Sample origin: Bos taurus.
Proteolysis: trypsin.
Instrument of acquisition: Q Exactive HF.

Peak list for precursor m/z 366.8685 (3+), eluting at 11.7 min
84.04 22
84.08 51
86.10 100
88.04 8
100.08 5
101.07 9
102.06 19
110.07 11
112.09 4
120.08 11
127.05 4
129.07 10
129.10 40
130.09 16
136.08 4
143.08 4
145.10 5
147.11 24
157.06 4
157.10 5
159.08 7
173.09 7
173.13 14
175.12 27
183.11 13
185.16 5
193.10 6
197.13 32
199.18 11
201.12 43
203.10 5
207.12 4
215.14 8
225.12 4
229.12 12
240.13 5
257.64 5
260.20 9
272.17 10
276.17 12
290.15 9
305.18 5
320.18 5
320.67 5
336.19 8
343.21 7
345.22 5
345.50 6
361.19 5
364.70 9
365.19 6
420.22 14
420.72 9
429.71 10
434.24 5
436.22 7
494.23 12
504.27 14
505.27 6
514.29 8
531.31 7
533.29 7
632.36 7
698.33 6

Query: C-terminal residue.
Arginine, symbol R.

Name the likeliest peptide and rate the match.
KVLEDTHTR
Conf.: 98%

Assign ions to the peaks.
84.04: E-H2O immonium | 84.08: K-NH3 immonium | 86.10: L/I immonium | 88.04: D immonium | 102.06: E immonium | 110.07: H immonium | 112.09: R-NH3 immonium | 175.12: y1 | 207.12: y3²⁺ | 257.64: y4²⁺ | 276.17: y2 | 361.19: precursor-NH3³⁺ | 436.22: y7²⁺